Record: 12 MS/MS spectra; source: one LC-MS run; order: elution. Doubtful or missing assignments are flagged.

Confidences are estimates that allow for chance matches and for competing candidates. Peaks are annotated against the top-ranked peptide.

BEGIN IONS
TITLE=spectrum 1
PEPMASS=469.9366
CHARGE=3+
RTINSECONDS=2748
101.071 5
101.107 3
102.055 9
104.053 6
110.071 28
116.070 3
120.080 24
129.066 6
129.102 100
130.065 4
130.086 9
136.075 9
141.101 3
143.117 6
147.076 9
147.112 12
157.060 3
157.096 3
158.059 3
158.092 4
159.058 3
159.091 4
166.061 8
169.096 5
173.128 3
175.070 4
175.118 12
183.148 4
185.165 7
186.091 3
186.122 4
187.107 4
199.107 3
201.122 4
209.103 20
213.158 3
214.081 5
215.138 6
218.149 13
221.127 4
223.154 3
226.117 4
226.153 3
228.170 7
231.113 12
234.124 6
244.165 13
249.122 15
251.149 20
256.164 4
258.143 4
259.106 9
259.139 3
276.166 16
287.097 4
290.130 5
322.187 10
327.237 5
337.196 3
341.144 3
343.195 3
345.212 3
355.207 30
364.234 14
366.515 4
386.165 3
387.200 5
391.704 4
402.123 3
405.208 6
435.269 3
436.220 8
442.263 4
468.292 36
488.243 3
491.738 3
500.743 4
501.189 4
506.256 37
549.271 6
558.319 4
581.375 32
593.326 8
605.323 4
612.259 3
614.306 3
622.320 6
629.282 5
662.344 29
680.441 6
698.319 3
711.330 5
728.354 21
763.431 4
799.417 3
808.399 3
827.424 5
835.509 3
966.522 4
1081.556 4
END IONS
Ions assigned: 101.107 (K immonium), 110.071 (H immonium), 129.102 (y1-H2O), 130.086 (y1-NH3), 147.112 (y1), 201.122 (y2-NH3), 218.149 (y2), 228.170 (b2), 287.097 (N(deam)GN internal), 322.187 (IHA internal), 327.237 (b3), 337.196 (y3-H2O), 343.195 (KVD internal), 355.207 (y3), 364.234 (IIH internal), 386.165 (N(deam)GNV internal), 402.123 (DN(deam)GN internal), 405.208 (b8-H2O^2+), 435.269 (IIHA internal), 442.263 (b4), 468.292 (y4), 581.375 (y5), 614.306 (b6), 680.441 (y6), 711.330 (b7-NH3), 728.354 (b7), 827.424 (b8), 966.522 (y9), 1081.556 (y10)
Assignment: VKVDN(deam)GNVIIHAK, 90%; else VKVDNGN(deam)VIIHAK, 5%
Positional isomers that this scan does not fully resolve.

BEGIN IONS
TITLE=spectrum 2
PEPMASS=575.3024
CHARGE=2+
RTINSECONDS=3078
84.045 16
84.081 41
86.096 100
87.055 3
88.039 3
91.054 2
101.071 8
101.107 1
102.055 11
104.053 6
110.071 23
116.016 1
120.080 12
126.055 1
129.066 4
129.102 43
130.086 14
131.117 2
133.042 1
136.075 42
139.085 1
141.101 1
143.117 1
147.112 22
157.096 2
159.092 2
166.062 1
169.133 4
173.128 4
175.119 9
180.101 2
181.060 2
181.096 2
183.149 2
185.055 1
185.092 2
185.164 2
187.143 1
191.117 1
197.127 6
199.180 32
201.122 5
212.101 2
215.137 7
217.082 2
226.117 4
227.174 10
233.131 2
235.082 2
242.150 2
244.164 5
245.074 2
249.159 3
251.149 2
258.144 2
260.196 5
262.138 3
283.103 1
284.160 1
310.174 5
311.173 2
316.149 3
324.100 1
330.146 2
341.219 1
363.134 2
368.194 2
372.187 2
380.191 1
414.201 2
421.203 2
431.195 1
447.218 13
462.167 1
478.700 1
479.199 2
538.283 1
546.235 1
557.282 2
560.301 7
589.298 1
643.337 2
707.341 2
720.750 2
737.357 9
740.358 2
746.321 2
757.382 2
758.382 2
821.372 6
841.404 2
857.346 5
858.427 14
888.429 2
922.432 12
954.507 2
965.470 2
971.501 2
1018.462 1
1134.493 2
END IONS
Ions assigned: 84.045 (Q-NH3 immonium), 84.081 (K-NH3 immonium), 86.096 (L/I immonium), 87.055 (N immonium), 88.039 (D immonium), 101.071 (Q immonium), 101.107 (K immonium), 104.053 (M immonium), 129.102 (y1-H2O), 130.086 (y1-NH3), 147.112 (y1), 199.180 (a2), 227.174 (b2), 262.138 (y2), 363.134 (TNM(ox) internal), 372.187 (y3-H2O), 447.218 (y4), 560.301 (y5), 589.298 (b5), 643.337 (y6-CH4SO), 707.341 (y6), 757.382 (y7-CH4SO), 758.382 (y7-CH4SO isotope), 821.372 (y7), 858.427 (y8-CH4SO), 922.432 (y8)
Assignment: LLTNM(ox)LGQDK at M+1, 99%

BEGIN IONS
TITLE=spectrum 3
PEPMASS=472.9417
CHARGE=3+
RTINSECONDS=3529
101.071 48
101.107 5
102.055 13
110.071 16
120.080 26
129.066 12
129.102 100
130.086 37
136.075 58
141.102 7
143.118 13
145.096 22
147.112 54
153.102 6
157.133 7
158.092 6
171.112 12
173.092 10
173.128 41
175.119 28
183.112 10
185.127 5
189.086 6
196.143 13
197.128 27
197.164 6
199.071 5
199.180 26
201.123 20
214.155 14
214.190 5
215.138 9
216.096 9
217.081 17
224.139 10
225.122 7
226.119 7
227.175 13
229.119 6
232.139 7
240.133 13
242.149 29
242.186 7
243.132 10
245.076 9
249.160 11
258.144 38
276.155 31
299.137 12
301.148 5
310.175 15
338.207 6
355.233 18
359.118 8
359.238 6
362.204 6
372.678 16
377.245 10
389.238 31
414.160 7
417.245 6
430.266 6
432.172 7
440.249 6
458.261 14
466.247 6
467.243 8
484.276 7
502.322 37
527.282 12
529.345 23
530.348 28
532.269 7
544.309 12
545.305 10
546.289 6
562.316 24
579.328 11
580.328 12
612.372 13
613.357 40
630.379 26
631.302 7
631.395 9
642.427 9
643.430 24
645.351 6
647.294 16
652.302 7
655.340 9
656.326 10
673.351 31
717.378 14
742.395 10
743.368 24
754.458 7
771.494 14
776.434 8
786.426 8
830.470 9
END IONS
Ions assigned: 101.071 (Q immonium), 101.107 (a1), 102.055 (E immonium), 129.102 (y1-H2O), 130.086 (y1-NH3), 147.112 (y1), 214.190 (a2), 242.186 (b2), 258.144 (y2-H2O), 276.155 (y2), 355.233 (IQL internal), 389.238 (y3), 430.266 (a4), 432.172 (SESQ internal), 440.249 (b4-H2O), 458.261 (b4), 484.276 (QLLE internal), 502.322 (y4), 527.282 (b5-H2O), 562.316 (b10-NH3^2+), 612.372 (y5-H2O), 613.357 (y5-NH3), 630.379 (y5), 645.351 (a6), 655.340 (b6-H2O), 656.326 (b6-NH3), 673.351 (b6)
Assignment: KISESQIQLLEK at M+1, 99%

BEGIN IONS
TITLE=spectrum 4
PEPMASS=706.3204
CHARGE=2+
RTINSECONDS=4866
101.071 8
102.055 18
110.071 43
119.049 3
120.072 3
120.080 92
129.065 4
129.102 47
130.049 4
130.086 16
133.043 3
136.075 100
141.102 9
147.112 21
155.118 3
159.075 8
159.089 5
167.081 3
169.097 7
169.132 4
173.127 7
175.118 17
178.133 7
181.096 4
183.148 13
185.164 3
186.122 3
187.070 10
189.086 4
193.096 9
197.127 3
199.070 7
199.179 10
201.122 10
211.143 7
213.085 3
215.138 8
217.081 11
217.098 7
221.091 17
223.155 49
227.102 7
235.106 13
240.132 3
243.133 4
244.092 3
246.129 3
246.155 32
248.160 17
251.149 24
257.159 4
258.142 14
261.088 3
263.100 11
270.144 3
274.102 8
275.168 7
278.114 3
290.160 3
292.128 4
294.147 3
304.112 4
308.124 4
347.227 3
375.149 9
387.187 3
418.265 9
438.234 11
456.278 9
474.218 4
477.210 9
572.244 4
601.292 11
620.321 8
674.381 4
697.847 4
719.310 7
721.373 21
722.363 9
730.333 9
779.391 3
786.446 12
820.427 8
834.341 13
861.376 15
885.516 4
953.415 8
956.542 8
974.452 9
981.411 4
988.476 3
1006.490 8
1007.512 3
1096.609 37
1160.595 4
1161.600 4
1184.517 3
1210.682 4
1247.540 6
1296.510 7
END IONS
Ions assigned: 101.071 (Q immonium), 102.055 (E immonium), 129.102 (y1-H2O), 130.086 (y1-NH3), 136.075 (Y immonium), 147.112 (y1), 193.096 (a2), 221.091 (b2), 257.159 (y2-H2O), 258.142 (y2-NH3), 274.102 (GSE internal), 275.168 (y2), 308.124 (b3), 387.187 (GSEL internal), 438.234 (y3), 601.292 (y4), 730.333 (y5), 861.376 (y6), 974.452 (y7), 1247.540 (y10)
Assignment: YGSELMEYYQK at M+1, 99%

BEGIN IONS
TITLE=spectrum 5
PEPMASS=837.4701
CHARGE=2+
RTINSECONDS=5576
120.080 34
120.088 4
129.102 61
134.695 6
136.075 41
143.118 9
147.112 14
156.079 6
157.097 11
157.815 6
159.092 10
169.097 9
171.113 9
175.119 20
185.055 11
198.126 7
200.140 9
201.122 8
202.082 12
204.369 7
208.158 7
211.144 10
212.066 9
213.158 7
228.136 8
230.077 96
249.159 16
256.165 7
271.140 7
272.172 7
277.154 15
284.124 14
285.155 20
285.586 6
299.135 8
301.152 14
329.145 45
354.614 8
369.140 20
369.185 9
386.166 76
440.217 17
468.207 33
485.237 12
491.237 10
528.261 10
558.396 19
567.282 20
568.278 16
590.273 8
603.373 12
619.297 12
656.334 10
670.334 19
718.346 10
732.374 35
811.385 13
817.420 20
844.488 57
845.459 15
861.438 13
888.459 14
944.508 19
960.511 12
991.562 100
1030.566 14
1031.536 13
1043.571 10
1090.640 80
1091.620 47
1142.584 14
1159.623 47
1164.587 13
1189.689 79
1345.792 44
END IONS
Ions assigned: 120.080 (F immonium), 129.102 (y1-H2O), 147.112 (y1), 157.097 (VG internal), 202.082 (a2), 212.066 (b2-H2O), 230.077 (b2), 256.165 (VGV internal), 271.140 (NVG internal), 301.152 (a3), 329.145 (b3), 369.140 (b4-NH3), 386.166 (b4), 468.207 (b5-NH3), 485.237 (b5), 558.396 (y4), 567.282 (b6-NH3), 844.488 (y7), 991.562 (y8), 1189.689 (y10), 1345.792 (y12)
Assignment: DNVGVVVFGNDK(cam)LIK, 70%; else another sequence or form, 30%

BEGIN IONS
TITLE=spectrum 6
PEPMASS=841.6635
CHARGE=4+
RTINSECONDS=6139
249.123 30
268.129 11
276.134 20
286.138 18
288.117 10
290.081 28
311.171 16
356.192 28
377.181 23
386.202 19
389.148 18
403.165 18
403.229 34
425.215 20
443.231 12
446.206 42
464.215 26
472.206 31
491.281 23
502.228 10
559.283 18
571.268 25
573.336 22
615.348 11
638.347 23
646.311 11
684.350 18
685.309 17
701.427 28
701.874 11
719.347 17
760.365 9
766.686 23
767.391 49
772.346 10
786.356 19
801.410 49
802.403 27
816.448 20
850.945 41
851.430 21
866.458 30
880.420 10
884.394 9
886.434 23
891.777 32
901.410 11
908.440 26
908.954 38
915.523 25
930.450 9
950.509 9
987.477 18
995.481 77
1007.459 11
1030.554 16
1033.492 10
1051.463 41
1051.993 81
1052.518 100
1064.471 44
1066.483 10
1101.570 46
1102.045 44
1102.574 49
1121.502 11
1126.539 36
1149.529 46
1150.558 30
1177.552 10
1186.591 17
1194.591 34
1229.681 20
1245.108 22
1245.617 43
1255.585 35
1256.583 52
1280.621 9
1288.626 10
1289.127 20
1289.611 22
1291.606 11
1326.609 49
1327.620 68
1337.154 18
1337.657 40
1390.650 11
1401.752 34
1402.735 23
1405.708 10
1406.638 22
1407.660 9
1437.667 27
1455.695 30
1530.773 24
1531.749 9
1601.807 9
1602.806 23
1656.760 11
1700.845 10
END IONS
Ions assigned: 249.123 (b2), 268.129 (PST-H2O internal), 286.138 (PST internal), 288.117 (TGE internal), 356.192 (AVNA internal), 377.181 (b3), 386.202 (y4-NH3), 389.148 (C(pam)DV internal), 403.165 (IC(pam)D internal), 403.229 (y4), 446.206 (b4-H2O), 464.215 (b4), 472.206 (PSTGE internal), 559.283 (b5-H2O), 571.268 (PSTGEV internal), 573.336 (y6), 615.348 (y12^2+), 701.427 (y7), 801.410 (y16^2+), 816.448 (y8), 850.945 (y17^2+), 891.777 (y26^3+), 915.523 (y9), 995.481 (y19^2+), 1030.554 (y10), 1033.492 (b10), 1194.591 (y23^2+), 1229.681 (y12), 1245.108 (y24^2+), 1245.617 (y24^2+ isotope), 1288.626 (y25^2+), 1289.127 (y25^2+ isotope), 1337.154 (y26^2+), 1337.657 (y26^2+ isotope), 1530.773 (y15), 1601.807 (y16)
Assignment: TFQSINPSTGEVIC(pam)DVAEGDKADVDKAVNAAK, 75%; else another sequence or form, 25%

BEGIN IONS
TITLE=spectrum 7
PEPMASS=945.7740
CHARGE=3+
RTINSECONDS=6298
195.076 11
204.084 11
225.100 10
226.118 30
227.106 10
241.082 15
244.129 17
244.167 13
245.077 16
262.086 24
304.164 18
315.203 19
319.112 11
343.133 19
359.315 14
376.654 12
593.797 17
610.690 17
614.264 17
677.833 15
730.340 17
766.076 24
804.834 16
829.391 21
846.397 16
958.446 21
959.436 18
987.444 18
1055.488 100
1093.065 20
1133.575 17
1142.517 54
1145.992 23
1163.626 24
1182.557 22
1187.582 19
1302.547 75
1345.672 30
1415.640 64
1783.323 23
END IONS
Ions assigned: 226.118 (b3-H2O), 244.129 (b3), 245.077 (ED internal), 304.164 (GFV internal), 829.391 (y7), 958.446 (b9), 1055.488 (y9), 1142.517 (y10), 1302.547 (y11), 1415.640 (y12)
Assignment: VSGVEEEDITGGFVLC(cam)SPENLC(cam)HTGK at M+1, 90%

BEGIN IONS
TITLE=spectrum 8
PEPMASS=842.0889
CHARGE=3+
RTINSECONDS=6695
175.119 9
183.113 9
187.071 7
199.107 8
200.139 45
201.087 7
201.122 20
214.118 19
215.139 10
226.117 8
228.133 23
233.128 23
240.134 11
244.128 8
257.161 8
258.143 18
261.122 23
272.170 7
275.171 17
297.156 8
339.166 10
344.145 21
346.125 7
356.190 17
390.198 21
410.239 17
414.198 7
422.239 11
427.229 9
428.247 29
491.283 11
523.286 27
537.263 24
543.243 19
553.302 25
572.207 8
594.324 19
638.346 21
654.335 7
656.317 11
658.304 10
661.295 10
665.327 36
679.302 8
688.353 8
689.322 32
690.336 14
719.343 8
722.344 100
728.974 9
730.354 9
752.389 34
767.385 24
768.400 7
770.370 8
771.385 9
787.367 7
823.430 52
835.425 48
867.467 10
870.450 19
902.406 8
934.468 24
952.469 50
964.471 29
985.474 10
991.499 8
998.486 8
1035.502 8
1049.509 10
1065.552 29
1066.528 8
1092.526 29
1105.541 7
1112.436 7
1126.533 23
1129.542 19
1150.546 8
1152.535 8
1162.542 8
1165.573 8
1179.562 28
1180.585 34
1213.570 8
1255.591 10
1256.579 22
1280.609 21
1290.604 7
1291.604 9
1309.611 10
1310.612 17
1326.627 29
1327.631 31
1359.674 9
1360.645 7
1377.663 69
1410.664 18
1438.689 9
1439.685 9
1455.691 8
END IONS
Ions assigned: 187.071 (b2), 226.117 (AAT-H2O internal), 244.128 (AAT internal), 257.161 (y2-H2O), 258.143 (y2-NH3), 275.171 (y2), 297.156 (b3-H2O), 344.145 (LDD internal), 346.125 (TED internal), 410.239 (b4-H2O), 422.239 (y3), 428.247 (b4), 523.286 (y4), 594.324 (y5), 658.304 (b6), 752.389 (y7), 771.385 (b7), 823.430 (y8), 870.450 (b8), 934.468 (y9-H2O), 952.469 (y9), 985.474 (b9), 1065.552 (y10), 1180.585 (y11), 1291.604 (y12-H2O), 1309.611 (y12), 1310.612 (y12 isotope), 1326.627 (b12-NH3), 1327.631 (b12-NH3 isotope), 1410.664 (y13)
Assignment: GEKLDDLVDKTEDLEASAATFQK at M+1, 99%

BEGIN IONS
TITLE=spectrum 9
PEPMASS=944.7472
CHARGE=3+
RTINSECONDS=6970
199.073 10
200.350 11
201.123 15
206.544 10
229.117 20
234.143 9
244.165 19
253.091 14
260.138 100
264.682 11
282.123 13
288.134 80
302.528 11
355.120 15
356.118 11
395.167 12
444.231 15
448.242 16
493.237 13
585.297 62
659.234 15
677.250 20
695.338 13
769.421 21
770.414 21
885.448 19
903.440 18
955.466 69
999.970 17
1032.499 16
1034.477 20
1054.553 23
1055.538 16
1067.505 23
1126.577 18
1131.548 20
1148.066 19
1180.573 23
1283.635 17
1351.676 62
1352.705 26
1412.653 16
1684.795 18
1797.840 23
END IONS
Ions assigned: 201.123 (LD-CO internal), 229.117 (LD internal), 234.143 (y2), 253.091 (HD internal), 260.138 (a2), 288.134 (b2), 448.242 (y4), 585.297 (y5), 769.421 (y7), 955.466 (y9), 1054.553 (y10), 1351.676 (y13), 1797.840 (y18)
Assignment: TWLDAC(cam)SAQ(deam)GGGDC(cam)PEAVADALHDVSK at M+1, 55%; else TWLDAC(cam)SAQGGGDC(cam)PEAVADALHDVSK at M+2, 35%
Either deamidation, or the instrument picked a heavier isotope.

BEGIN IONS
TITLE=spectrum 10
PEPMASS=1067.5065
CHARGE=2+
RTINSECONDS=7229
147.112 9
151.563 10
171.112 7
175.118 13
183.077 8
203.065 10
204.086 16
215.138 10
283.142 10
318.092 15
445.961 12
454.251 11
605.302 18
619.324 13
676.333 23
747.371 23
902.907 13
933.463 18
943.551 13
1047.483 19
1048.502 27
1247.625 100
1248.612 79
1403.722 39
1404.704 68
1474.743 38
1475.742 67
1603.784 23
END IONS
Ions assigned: 175.118 (y1), 605.302 (y6), 676.333 (y7), 747.371 (y8), 933.463 (y9), 1048.502 (y10), 1248.612 (y12), 1404.704 (y14), 1475.742 (y15)
Assignment: VSDDLEAGVSLN(deam)WAAGSNATR, 70%; else VSDDLEAGVSLNWAAGSNATR at M+1, 10%; else another sequence or form, 20%
Either deamidation, or the instrument picked a heavier isotope.

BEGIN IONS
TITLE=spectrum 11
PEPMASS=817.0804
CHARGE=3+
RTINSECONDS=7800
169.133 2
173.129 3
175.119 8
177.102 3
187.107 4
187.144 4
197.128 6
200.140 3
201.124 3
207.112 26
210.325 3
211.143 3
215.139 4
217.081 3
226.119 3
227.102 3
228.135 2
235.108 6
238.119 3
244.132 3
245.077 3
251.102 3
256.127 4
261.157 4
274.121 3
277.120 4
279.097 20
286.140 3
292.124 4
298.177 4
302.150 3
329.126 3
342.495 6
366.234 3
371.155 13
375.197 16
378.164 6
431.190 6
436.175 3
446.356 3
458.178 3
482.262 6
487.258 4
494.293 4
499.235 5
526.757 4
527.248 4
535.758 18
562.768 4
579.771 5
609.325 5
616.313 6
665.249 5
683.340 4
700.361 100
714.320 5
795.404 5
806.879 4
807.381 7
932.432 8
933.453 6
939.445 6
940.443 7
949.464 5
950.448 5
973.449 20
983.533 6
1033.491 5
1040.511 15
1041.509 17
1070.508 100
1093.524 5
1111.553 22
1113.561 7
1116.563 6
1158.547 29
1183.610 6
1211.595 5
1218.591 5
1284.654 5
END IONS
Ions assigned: 175.119 (y1), 187.107 (VS internal), 187.144 (TI-CO internal), 197.128 (TI-H2O internal), 211.143 (LP internal), 215.139 (TI internal), 217.081 (TD internal), 238.119 (PGT-H2O internal), 251.102 (a2), 256.127 (PGT internal), 279.097 (b2), 286.140 (PST internal), 371.155 (PGTD internal), 375.197 (y3), 378.164 (b3), 526.757 (y10-H2O^2+), 527.248 (y10-NH3^2+), 535.758 (y10^2+), 683.340 (y6-NH3), 700.361 (y6), 932.432 (b9-H2O), 950.448 (b9), 973.449 (y9), 1033.491 (b10-H2O), 1070.508 (y10)
Assignment: YDVSSPSTITITLPGTDPLDAER at M+1, 90%

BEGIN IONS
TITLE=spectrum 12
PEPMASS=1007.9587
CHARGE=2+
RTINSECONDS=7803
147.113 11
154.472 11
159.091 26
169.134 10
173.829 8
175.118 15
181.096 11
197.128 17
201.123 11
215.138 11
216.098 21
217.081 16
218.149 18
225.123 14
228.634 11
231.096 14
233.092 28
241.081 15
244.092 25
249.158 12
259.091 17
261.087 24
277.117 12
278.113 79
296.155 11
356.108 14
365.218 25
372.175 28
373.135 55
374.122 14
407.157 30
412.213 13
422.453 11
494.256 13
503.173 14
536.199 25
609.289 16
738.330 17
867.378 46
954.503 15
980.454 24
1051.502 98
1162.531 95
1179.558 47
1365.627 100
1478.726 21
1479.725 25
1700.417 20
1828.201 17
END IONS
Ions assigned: 147.113 (y1), 159.091 (W immonium), 201.123 (y2-NH3), 216.098 (NE-CO internal), 218.149 (y2), 231.096 (EE-CO internal), 241.081 (EE-H2O internal), 244.092 (NE internal), 259.091 (EE internal), 261.087 (b2-NH3), 277.117 (EF internal), 278.113 (b2), 356.108 (EED-H2O internal), 365.218 (y3), 372.175 (EEL internal), 373.135 (NEE internal), 374.122 (EED internal), 407.157 (b3), 494.256 (y4), 536.199 (b4), 609.289 (y5), 738.330 (y6), 867.378 (y7), 980.454 (y8), 1051.502 (y9), 1162.531 (y10-NH3), 1179.558 (y10), 1365.627 (y11), 1478.726 (y12), 1479.725 (y12 isotope)
Assignment: YNEELWQALEEDEFAK at M+1, 99%

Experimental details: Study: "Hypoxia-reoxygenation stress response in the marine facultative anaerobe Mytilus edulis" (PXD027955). Taxon: Mytilus edulis. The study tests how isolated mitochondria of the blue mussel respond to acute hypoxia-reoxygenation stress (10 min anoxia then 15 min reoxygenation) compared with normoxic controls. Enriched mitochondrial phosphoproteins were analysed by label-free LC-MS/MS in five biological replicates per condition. The sample: material: digestive gland mitochondria; extract: phosphoprotein enrichment; treatment: normoxic control. For digestion, trypsin was used. Mass spectrometer used: Q Exactive.